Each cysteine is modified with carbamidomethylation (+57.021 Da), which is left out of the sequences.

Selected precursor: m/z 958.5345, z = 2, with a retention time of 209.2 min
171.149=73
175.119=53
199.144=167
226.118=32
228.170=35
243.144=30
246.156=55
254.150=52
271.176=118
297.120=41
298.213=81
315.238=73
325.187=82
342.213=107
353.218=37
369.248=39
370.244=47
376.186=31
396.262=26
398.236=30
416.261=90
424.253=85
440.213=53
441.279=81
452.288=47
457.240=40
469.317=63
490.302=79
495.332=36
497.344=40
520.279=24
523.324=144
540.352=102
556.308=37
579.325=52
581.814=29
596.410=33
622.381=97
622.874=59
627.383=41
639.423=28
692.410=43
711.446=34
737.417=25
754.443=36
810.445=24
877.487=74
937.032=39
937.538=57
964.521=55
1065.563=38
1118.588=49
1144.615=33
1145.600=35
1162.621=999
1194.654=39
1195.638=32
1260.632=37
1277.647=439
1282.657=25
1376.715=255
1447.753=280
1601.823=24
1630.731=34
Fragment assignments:
175.12,y1
246.16,y2
416.26,y4
579.33,y5
692.41,y6
877.49,y8
964.52,y9
1065.56,y10
1162.62,y11
581.81,y11(2+)
1277.65,y12
1376.72,y13
1447.75,y14
199.14,b2
298.21,b3
469.32,b4
540.35,b5
639.42,b6
754.44,b7
342.21,y3-NH3
1144.62,y11-H2O
1145.60,y11-NH3
1260.63,y12-NH3
1601.82,y15-NH3
452.29,b4-NH3
523.32,b5-NH3
737.42,b7-NH3
171.15,a2
243.14,int. K[Carbamyl]A
271.18,int. VK[Carbamyl]
370.24,int. VVK[Carbamyl]
441.28,int. VVK[Carbamyl]A
457.24,int. K[Carbamyl]AVD
Peptide call: VVVK[Carbamyl]AVDPTSGQLYGLAR
Reliability: strong, 85%
Next best: [Carbamyl]-VVVKAVDPTSGQLYGLAR, very weak, 15%
Mods: carbamylation on K4 | Backbone bonds with an ion: 14 of 17 | Protein's organism: Homo sapiens | Stretches of unproven order: G11-Q12, G15-L16

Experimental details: The sample was prepared from Homo sapiens. The sample: strain: LoVo. Enzyme: trypsin. Fragmentation was done with HCD.